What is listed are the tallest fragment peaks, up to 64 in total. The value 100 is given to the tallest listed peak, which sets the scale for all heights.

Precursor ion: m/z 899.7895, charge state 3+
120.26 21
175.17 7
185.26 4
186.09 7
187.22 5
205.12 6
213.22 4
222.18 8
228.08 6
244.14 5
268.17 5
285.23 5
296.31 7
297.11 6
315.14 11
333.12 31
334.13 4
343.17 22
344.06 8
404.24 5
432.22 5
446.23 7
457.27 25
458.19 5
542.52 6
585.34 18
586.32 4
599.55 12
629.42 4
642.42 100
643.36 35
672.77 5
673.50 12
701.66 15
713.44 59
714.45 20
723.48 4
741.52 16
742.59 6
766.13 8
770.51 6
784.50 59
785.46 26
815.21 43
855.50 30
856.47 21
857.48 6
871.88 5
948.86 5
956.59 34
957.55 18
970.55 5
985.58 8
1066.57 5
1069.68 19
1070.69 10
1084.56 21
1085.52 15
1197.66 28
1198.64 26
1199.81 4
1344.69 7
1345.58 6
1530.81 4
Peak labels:
y1 +R	175.17
y3 +PA	343.17
y4 +N	457.27
y5 +Q	585.34
y6 +G	642.42
y7 +A	713.44
y8 +A	784.50
y9 +A	855.50
y10 +T	956.59
y11 +L	1069.68
b4	315.14
b8	741.52
b10 +DE	985.58
b11 +V	1084.56
b12 +I	1197.66
b12^2+	599.55
b13 +F	1344.69
b14^2+ +G	701.66
b16^2+ +QV	815.21
b8-H2O	723.48
b11-H2O	1066.57
Imm-F	120.26
y4 isotope	458.19
y5 isotope	586.32
y6 isotope	643.36
y7 isotope	714.45
b8 isotope	742.59
y8 isotope	785.46
y11 isotope	1070.69
b11 isotope	1085.52
b12 isotope	1198.64
b13 isotope	1345.58
Best hit: AGVSPDDVDEVIFGQVLTAAAGQNPAR, 0.99
Mods: none | Error: +2.3 ppm | Explained intensity: 75% | Backbone bonds with an ion: 17 of 26 | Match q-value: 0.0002 | Measured neutral mass: 2696.347 Da | Order not fixed by the main ion series: A1-S4, P5-V8, D9-E10, Q15-V16, P25-A26

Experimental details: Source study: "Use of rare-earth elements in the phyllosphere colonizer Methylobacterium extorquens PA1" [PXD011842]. Species sampled: Methylorubrum extorquens PA1. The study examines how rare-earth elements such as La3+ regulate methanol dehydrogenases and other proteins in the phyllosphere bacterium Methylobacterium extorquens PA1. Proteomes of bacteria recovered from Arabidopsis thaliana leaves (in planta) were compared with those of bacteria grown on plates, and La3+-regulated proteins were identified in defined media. Sample conditions: strain: PA1; material: bacterial cells. enzyme=trypsin. Instrument: Orbitrap Fusion; fragmentation: HCD. Fragment m/z values are accurate only to about 0.5.